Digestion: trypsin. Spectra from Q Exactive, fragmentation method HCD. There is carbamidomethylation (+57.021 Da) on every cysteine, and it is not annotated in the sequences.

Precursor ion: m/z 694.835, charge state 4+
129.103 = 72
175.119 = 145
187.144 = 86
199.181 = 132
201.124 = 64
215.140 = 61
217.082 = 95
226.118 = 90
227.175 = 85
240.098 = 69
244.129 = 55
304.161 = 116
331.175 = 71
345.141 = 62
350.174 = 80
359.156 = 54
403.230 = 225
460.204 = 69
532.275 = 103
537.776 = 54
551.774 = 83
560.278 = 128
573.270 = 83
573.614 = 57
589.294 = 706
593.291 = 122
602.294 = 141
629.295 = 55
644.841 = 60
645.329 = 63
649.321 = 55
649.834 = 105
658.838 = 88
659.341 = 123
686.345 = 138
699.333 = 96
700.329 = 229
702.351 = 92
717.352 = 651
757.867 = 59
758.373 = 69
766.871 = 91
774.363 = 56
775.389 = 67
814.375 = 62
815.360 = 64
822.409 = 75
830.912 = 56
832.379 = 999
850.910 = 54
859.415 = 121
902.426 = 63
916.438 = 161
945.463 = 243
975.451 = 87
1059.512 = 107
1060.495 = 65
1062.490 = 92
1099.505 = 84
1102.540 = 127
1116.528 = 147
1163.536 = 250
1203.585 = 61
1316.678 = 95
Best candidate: DKDTGKEQSITISEQGNLDQGEVER, 98%
Elemental formula: C112H186N34O48 | Theoretical neutral mass: 2775.3159 Da | Bonds covered: 20 of 24 | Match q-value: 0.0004
Explained peaks:
m/z 175.119: y1
m/z 187.144: int IT-CO
m/z 201.124: int SI
m/z 215.140: int IT
m/z 217.082: int DT
m/z 226.118: b2-H2O
m/z 244.129: b2
m/z 304.161: y2
m/z 345.141: int EQS
m/z 350.174: y6-H2O(2+)
m/z 359.156: b3
m/z 403.230: y3
m/z 460.204: b4
m/z 532.275: y4
m/z 551.774: b10(2+)
m/z 589.294: y5
m/z 593.291: b11-H2O(2+)
m/z 602.294: b11(2+)
m/z 649.834: b12-H2O(2+)
m/z 658.838: b12(2+)
m/z 659.341: b12(2+) M+1
m/z 700.329: y6-NH3
m/z 702.351: b13(2+)
m/z 717.352: y6
m/z 757.867: b14-H2O(2+)
m/z 758.373: b14-H2O(2+) M+1
m/z 766.871: b14(2+)
m/z 774.363: b7
m/z 814.375: y7-H2O
m/z 815.360: y7-NH3
m/z 830.912: b15(2+)
m/z 832.379: y7
m/z 850.910: b16-NH3(2+)
m/z 859.415: b16(2+)
m/z 902.426: b8
m/z 916.438: b17(2+)
m/z 945.463: y8
m/z 1059.512: y9
m/z 1099.505: y10-NH3
m/z 1102.540: b10
m/z 1116.528: y10
m/z 1203.585: b11
m/z 1316.678: b12